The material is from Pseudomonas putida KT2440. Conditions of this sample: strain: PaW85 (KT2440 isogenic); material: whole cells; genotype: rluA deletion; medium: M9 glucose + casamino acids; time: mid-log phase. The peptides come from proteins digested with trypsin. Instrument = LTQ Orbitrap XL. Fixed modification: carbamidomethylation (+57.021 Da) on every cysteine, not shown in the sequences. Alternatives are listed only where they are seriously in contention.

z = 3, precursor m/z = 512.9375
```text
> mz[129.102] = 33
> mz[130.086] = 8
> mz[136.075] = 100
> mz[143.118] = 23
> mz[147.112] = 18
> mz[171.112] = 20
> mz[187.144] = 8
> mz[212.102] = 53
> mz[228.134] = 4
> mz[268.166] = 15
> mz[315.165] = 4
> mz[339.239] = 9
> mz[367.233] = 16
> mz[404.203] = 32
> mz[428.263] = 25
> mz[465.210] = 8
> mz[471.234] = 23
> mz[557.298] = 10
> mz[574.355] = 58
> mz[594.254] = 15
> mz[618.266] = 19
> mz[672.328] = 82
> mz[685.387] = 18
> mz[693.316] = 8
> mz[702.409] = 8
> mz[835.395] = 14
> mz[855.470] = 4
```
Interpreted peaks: 147.112: y1 | 574.355: y5 | 702.409: y6 | 428.263: b4 | 557.298: b5 | 672.328: b6 | 835.395: b7 | 129.102: y1-H2O | 130.086: y1-NH3 | 685.387: y6-NH3 | 187.144: a2 | 228.134: int(LN) | 315.165: int(SLN) | 136.075: immonium Y
Possible sequences:
1) ITRGEDYQSLNIK	50%
2) ITRGEDYQSLNLK	50%
Measured neutral mass: 1535.791 Da